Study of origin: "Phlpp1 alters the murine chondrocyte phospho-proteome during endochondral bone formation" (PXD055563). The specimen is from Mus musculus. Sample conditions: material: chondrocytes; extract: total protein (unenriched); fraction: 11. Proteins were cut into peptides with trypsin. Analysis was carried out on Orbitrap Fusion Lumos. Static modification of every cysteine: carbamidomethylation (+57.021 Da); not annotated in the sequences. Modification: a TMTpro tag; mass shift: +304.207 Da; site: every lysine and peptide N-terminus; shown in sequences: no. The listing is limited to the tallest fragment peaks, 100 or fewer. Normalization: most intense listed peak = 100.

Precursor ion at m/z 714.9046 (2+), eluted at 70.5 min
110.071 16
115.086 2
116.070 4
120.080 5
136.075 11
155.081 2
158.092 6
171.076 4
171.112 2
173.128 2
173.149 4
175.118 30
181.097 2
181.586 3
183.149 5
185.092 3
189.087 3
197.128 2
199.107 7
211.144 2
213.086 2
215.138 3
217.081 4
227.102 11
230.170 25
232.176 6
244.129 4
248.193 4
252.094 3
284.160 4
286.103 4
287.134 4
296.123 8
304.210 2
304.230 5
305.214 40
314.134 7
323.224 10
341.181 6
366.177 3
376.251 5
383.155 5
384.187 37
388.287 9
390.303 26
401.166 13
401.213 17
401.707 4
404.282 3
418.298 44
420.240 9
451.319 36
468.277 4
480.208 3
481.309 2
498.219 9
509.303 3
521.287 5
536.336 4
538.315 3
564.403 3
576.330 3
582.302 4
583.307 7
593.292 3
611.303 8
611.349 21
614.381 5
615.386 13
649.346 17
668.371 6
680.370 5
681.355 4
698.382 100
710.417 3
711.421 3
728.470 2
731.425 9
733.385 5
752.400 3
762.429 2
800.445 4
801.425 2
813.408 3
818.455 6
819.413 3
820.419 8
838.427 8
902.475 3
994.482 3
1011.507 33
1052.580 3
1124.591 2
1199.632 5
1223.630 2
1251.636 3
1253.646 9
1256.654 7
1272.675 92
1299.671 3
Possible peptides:
#1 LPTDSPIPER (confidence 99%)
Modifications: only the fixed ones
Mass error: +0.1 ppm
Explained intensity: 47%
Bond coverage: 6 of 9
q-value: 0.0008
Protein match: Exostosin-2 (Ext2, P70428)
Matched peaks: 175.12 = y1, 401.21 = y3, 611.35 = y5, 698.38 = y6, 813.41 = y7, 1011.51 = y9, 418.30 = b1, 731.43 = b4, 818.46 = b5, 158.09 = y1-NH3, 287.13 = y2-NH3, 384.19 = y3-NH3, 680.37 = y6-H2O, 681.36 = y6-NH3, 341.18 = y6-NH3^2, 994.48 = y9-NH3, 800.45 = b5-H2O, 390.30 = a1, 296.12 = internal PTD-H2O, 314.13 = internal PTD, 401.17 = internal PTDS, 498.22 = internal PTDSP, 611.30 = internal PTDSPI, 305.21 = tag ion